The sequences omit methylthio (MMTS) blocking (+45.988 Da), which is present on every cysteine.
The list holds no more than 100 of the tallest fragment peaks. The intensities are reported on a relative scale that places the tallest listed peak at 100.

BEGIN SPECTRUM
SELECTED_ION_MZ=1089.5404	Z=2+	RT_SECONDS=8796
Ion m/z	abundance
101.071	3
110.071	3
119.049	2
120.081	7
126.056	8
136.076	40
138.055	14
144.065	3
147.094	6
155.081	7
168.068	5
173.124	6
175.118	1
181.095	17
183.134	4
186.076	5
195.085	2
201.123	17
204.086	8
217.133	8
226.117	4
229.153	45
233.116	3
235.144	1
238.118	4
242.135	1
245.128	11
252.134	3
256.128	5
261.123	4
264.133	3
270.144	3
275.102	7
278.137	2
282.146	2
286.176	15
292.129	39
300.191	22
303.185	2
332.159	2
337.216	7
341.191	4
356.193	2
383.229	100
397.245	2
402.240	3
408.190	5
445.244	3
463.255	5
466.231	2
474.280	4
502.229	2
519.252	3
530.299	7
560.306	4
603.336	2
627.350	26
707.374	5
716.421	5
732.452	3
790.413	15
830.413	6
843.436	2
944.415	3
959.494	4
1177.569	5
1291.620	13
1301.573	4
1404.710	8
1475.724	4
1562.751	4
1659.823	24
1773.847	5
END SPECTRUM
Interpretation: YQINPSAINSMQDLEDLVK
Conf.: 99%
Close rivals: none
PTMs: none
Mass error: -0.5 ppm
Explained intensity: 37%
Measured neutral mass: 2177.066 Da
Order not shown by the fragments: Y1-Q2, S10-M11, Q12-D13, E15-K19
Fragment ions: 101.071 [Q immonium], 136.076 [Y immonium], 229.153 [y2-NH3], 238.118 [internal PSA-H2O], 256.128 [internal PSA], 264.133 [a2], 275.102 [b2-NH3], 292.129 [b2], 356.193 [internal QIN], 502.229 [b4-NH3], 519.252 [b4], 603.336 [y5], 716.421 [y6], 830.413 [y15^2], 959.494 [y8], 1177.569 [y10], 1291.620 [y11], 1404.710 [y12], 1475.724 [y13], 1562.751 [y14], 1659.823 [y15], 1773.847 [y16]

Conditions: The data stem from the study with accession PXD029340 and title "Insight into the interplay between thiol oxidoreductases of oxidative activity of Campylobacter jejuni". Species of origin: Campylobacter jejuni subsp. jejuni 81116. Sample conditions: strain: 81116; genome: CP000814; material: cells; extract: periplasmic proteins (osmotic shock, TCA precipitation); medium: BHI with 5% fetal bovine serum; time: 16-18 h; setting: microaerobic, 37 °C. Protease used: trypsin. The measurements were made on Q Exactive.